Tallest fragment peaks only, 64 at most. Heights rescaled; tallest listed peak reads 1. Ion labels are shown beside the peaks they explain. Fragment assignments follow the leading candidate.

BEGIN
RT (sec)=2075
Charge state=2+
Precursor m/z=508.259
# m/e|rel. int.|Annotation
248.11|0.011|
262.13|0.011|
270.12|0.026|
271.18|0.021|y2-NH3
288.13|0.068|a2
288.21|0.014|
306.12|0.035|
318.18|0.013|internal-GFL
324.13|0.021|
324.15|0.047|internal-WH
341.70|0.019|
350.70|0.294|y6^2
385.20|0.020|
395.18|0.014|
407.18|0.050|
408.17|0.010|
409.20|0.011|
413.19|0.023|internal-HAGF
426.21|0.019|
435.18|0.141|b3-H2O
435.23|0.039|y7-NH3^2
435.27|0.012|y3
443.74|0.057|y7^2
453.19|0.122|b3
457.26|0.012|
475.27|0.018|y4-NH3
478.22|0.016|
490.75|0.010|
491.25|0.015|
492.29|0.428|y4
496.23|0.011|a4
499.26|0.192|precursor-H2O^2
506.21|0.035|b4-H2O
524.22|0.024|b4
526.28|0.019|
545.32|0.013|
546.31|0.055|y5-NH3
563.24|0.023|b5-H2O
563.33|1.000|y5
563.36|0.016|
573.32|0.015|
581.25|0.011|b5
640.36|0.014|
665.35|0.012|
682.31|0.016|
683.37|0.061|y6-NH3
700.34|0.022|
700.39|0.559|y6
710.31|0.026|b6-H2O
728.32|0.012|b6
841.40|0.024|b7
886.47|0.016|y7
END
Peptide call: EWHAGFLR
Probability correct: 0.65
Also possible: EWHAGFIR (0.35)
Measured neutral mass: 1014.503 Da

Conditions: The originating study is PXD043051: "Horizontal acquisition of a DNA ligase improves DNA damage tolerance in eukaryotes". Sample: Adineta vaga. Conditions of this sample: material: whole animal soluble protein extract. Digestion of the proteins employed trypsin. Acquisition instrument: timsTOF Pro.